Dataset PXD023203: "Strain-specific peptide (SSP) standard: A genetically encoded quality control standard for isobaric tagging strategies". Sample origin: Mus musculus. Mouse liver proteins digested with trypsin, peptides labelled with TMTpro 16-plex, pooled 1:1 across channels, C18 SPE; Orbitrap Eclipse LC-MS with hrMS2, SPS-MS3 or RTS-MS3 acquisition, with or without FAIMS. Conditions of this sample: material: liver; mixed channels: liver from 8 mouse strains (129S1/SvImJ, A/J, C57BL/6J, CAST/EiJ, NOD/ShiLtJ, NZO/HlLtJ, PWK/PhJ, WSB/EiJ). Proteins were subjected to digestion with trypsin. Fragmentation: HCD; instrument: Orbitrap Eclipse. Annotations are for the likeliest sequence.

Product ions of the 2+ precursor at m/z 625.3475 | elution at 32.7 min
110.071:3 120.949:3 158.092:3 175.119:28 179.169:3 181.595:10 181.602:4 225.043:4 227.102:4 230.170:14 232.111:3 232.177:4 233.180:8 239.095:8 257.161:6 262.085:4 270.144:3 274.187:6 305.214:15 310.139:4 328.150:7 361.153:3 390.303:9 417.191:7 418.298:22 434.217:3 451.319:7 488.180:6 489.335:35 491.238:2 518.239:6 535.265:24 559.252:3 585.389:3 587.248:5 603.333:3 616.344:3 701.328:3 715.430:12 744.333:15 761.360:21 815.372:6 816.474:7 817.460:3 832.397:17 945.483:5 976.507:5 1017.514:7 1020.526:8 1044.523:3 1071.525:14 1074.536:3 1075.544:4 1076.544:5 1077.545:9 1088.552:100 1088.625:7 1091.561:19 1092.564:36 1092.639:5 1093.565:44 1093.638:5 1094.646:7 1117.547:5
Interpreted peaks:
ion	m/z
y1	175.12
y2	274.19
y3	434.22
y4	535.27
y6	761.36
y7	832.40
b1	418.30
b2	489.34
b4	715.43
b5	816.47
b6	976.51
y1-NH3	158.09
y2-NH3	257.16
y3-NH3	417.19
y4-NH3	518.24
y6-NH3	744.33
y7-NH3	815.37
a1	390.30
prec-H2O++	616.34
internal-PET-H2O	310.14
internal-PET	328.15
internal-TC(+57.02)V	361.15
internal-PETC(+57.02)	488.18
internal-PETC(+57.02)V	587.25
cleaved tag	305.21
Proposed peptide: (+304.21)-LAPETC(+57.02)VR
Reliability: high, 99%
Formula: C47[13C]7H93N13[15N]2O16S
Error: -1.3 ppm
Cleavages seen: 6 of 7
Protein match: Peroxisomal bifunctional enzyme (Ehhadh, Q9DBM2)
Precursor neutral mass: 1248.680 Da
Residues whose order the peaks leave open: P3-E4